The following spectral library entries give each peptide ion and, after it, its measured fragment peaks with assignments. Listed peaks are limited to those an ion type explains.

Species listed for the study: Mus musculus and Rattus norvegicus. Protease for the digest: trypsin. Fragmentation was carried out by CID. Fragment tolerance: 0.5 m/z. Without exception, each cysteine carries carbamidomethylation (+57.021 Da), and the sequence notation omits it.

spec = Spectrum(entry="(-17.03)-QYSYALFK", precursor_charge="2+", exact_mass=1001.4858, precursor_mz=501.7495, peaks={247.1: (52, "a2"), 275.1: (58, "b2"), 294.2: (740, "y2"), 334.2: (29, "a3"), 344.3: (29, "b3-H2O"), 362.3: (112, "b3"), 364.8: (62, "y6++"), 407.3: (495, "y3"), 478.3: (1000, "y4"), 479.3: (44, "y4 iso1"), 507.2: (210, "b4-H2O"), 525.2: (298, "b4"), 578.3: (85, "b5-H2O"), 596.3: (508, "b5"), 641.5: (205, "y5"), 691.4: (118, "b6-H2O"), 709.3: (624, "b6"), 728.4: (192, "y6"), 838.5: (27, "b7-H2O"), 856.4: (170, "b7")})
Assignment confidence: 99%

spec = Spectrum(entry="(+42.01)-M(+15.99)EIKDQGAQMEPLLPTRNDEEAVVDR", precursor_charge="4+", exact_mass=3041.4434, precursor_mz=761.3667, peaks={432.2: (22, "b3"), 530.4: (67, "b9++"), 575.4: (146, "y15+++"), 595.9: (104, "b10++"), 701.0: (201, "y12++"), 803.4: (18, "b6"), 822.0: (22, "b14++"), 860.4: (23, "b7"), 862.6: (1000, "y15++"), 870.4: (34, "b15++"), 908.9: (31, "y24+++"), 927.3: (126, "y16++"), 931.4: (38, "b8"), 952.0: (91, "y25+++"), 992.8: (156, "y17++"), 1056.8: (38, "y18++"), 1059.6: (56, "b9"), 1060.6: (22, "b9 iso1"), 1319.6: (38, "b11")})
Assignment confidence: 99%